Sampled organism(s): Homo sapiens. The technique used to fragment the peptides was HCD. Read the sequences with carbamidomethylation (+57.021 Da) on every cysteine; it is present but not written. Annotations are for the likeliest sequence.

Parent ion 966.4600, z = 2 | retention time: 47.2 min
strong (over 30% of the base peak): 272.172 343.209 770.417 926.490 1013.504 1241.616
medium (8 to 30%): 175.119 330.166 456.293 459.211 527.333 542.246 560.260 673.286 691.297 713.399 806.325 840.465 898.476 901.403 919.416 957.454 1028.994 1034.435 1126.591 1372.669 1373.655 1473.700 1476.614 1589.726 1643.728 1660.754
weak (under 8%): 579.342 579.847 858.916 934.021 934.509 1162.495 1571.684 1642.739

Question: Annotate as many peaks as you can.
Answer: 175.119 = y1 +R, 272.172 = y2 +P, 343.209 = y3 +A, 456.293 = y4 +L, 527.333 = y5 +A, 713.399 = y7 +GE, 770.417 = y8 +G, 898.476 = y9 +Q, 1013.504 = y10 +D, 1126.591 = y11 +L, 1241.616 = y12 +D, 1372.669 = y13 +M, 1473.700 = y14 +T, 330.166 = b3 +TDL, 459.211 = b4 +E, 560.260 = b5 +T, 691.297 = b6 +M, 806.325 = b7 +D, 919.416 = b8 +L, 1034.435 = b9 +D, 1162.495 = b10 +Q, 1476.614 = b14, 1660.754 = b16 +LA, 542.246 = b5-H2O, 673.286 = b6-H2O, 901.403 = b8-H2O, 1571.684 = b15-H2O, 1642.739 = b16-H2O, 1643.728 = b16-NH3, 957.454 = precursor-H2O 2+

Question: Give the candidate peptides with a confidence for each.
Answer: TDLETMDLDQGGEALAPR, probability 99%

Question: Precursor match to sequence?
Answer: m/z calculated: 966.4544. Resulting error: +5.8 ppm.

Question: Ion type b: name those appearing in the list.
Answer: b3, b4, b5, b6, b7, b8, b9, b10, b14 and b16.

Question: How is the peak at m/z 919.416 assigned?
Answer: The peak at m/z 919.416 is assigned to b8, which represents the first 8 residues (TDLETMDL), charge 1+.

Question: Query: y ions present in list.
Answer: y1, y2, y3, y4, y5, y7, y8, y9, y10, y11, y12, y13 and y14.